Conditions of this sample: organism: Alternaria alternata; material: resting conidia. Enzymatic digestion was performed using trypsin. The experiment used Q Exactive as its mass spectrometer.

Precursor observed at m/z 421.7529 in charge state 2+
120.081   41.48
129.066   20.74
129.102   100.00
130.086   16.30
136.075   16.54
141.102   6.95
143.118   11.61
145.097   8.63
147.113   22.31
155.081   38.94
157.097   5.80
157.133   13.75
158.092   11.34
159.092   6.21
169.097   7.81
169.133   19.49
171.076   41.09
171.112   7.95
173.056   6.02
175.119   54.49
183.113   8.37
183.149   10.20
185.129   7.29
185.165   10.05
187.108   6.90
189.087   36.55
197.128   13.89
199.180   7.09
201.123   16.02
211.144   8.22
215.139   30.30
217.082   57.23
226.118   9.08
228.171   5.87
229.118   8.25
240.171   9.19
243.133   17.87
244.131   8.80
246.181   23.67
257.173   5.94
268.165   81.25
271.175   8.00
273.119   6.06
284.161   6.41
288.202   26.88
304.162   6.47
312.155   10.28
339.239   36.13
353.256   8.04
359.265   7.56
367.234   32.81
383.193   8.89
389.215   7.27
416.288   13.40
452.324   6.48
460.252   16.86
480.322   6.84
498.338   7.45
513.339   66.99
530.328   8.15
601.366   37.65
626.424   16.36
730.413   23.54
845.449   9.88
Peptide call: TDLPGLVK
ID confidence: 0.99
Not ruled out: n/a
Molecular formula: C38H67N9O12
Precursor mass error: +0.4 ppm
Share of listed intensity explained: 41%
Bonds covered: 6 of 7
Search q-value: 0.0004
Peptide ends: one end was not made by the enzyme
Order not shown by the fragments: T1-D2
Matched peaks: 129.102 is y1-H2O; 130.086 is y1-NH3; 147.113 is y1; 189.087 is a2; 217.082 is b2; 228.171 is y2-H2O; 246.181 is y2; 257.173 is y5^2+; 268.165 is int(LPG); 312.155 is b3-H2O; 359.265 is y3; 367.234 is int(PGLV); 383.193 is int(DLPG); 416.288 is y4; 513.339 is y5; 626.424 is y6